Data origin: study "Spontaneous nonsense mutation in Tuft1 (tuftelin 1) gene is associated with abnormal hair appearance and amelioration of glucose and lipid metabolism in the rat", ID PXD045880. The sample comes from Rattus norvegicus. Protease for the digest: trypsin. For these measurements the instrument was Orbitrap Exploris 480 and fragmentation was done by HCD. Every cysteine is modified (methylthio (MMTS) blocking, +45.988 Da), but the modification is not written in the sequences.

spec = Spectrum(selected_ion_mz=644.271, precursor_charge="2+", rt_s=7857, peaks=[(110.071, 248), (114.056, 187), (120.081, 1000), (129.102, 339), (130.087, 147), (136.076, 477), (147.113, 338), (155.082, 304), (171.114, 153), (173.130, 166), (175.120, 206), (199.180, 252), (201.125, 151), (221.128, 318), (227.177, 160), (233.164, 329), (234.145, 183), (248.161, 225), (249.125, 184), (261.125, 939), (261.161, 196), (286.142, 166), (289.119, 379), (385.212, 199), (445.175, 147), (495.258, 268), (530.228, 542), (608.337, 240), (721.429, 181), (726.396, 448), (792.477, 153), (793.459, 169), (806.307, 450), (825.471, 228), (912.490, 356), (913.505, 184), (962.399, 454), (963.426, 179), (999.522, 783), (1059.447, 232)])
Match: (+42.01)-ADPGVCCFITK
Match probability: 99%
Mods: acetylation on the N-terminus; Theoretical neutral mass: 1286.5168 Da; Matched intensity: 32%; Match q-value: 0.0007; Neutral mass: 1286.527 Da
What each peak is: 147.113 = y1 +K | 248.161 = y2 +T | 806.307 = y6 | 962.399 = y8 +GV | 1059.447 = y9 +P | 530.228 = y9²⁺ | 114.056 = b1 +(+42.01)-A | 129.102 = y1-H2O | 130.087 = y1-NH3 | 120.081 = imm. F